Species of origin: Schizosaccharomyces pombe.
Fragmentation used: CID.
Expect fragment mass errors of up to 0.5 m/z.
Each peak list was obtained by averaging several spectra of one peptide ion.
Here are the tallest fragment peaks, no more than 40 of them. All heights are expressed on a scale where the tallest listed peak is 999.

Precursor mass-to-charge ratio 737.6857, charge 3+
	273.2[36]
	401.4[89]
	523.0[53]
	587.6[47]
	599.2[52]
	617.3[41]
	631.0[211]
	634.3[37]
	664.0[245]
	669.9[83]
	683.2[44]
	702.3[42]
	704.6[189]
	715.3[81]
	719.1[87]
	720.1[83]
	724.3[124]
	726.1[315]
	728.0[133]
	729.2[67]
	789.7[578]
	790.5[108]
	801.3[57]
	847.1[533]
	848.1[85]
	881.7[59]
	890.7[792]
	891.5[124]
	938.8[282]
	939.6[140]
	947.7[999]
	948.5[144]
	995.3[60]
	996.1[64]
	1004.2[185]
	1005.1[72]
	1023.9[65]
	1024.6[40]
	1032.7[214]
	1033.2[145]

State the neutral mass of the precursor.
2210.035 Da, the result of (m/z minus 1.00728) times 3.

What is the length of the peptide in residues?
Residue count: 19.

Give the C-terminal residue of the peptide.
Arginine, i.e. R.

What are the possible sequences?
FGLNSDLGFSEQDRNENIR [0.99]

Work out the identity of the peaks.
801.3 is y_6, 401.4 is y_6 2+, 523.0 is y_8 2+, 587.6 is y_9 2+, 631.0 is y_10 2+, 704.6 is y_11 2+, 789.7 is y_13 2+, 847.1 is y_14 2+, 890.7 is y_15 2+, 947.7 is y_16 2+, 1004.2 is y_17 2+, 669.9 is y_17 3+, 1032.7 is y_18 2+, 634.3 is b_6, 617.3 is b_6-NH3, 724.3 is y_12-NH3 2+ or y_12-H2O 2+

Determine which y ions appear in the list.
y6, y8, y9, y10, y11, y13, y14, y15, y16, y17 and y18.

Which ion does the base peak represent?
That peak, m/z 947.7, is y_16 2+: the last 16 residues (NSDLGFSEQDRNENIR), charge 2+.

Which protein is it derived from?
Adenylyl-sulfate kinase (met14, Q9P7G9), residues 66 to 84.